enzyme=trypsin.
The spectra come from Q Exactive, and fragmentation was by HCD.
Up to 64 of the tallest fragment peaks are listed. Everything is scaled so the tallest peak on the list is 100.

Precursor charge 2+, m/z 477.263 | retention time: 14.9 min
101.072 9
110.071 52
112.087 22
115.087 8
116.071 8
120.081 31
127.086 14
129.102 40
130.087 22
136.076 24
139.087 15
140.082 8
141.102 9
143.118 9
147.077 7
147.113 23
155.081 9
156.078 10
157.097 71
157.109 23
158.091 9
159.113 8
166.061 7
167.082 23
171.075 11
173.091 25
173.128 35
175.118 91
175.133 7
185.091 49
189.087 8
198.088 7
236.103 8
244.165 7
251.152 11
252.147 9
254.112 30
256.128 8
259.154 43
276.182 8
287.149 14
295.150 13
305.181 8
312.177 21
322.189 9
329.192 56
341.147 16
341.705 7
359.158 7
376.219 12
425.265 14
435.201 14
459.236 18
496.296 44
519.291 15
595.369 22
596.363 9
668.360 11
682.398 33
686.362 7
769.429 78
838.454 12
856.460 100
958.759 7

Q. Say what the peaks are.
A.
| m/z | ion |
|---|---|
| 175.118 | y1 +R |
| 312.177 | y2 +H |
| 425.265 | y3 +L |
| 496.296 | y4 +A |
| 595.369 | y5 +V |
| 682.398 | y6 +S |
| 341.705 | y6++ |
| 769.429 | y7 +S |
| 856.460 | y8 +S |
| 185.091 | b2 +PS |
| 359.158 | b4 +SS |
| 157.109 | y1-H2O |
| 158.091 | y1-NH3 |
| 295.150 | y2-NH3 |
| 376.219 | y7-H2O++ |
| 838.454 | y8-H2O |
| 167.082 | b2-H2O |
| 254.112 | b3-H2O |
| 341.147 | b4-H2O |
| 157.097 | a2 |
| 251.152 | internal LH |
| 322.189 | internal ALH |
| 110.071 | imm. H |
| 112.087 | imm. R-NH3 |

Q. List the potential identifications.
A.
1. PSSSVALHR (confidence 99%)

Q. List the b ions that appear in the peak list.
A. b2 and b4.

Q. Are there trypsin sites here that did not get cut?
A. None present.

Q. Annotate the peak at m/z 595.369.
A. What appears at m/z 595.369 is y5, namely the last 5 residues (VALHR), charge 1+.